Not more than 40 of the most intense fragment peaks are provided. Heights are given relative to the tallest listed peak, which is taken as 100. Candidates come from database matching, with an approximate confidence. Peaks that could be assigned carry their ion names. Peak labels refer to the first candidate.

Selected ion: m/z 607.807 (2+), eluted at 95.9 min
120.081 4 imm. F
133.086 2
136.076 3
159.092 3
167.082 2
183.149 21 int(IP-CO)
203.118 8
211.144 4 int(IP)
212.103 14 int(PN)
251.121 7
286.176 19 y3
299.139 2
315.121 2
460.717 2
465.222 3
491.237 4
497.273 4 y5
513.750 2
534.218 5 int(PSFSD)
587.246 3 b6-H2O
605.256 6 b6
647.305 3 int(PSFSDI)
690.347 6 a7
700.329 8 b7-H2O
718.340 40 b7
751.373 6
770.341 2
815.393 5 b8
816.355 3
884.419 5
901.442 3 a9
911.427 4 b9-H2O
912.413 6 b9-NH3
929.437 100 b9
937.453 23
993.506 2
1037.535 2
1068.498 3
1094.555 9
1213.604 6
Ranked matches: {"APSFSDIPNPIG": "highly likely"}
Mods: none
Formula: C55H83N13O18
Monoisotopic mass: 1213.5979 Da
Share of listed intensity explained: 72%
From protein: Alpha-S1-casein (CSN1S1, P02662)
Position in protein: 191-202
Species: Bos taurus
Observed mass: 1213.599 Da
Order not shown by the fragments: A1-D6, P10-G12

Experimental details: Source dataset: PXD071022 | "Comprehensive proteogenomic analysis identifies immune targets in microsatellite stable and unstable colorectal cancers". The sample comes from Homo sapiens. Recorded for this sample: material: primary tumor tissue (colon); clinical group: mucinous adenocarcinoma; extract: HLA class I peptides (W6/32 immunoprecipitation). Keep in mind that nobody digested this sample with a protease before measuring it. The experiment used Orbitrap Ascend as its mass spectrometer.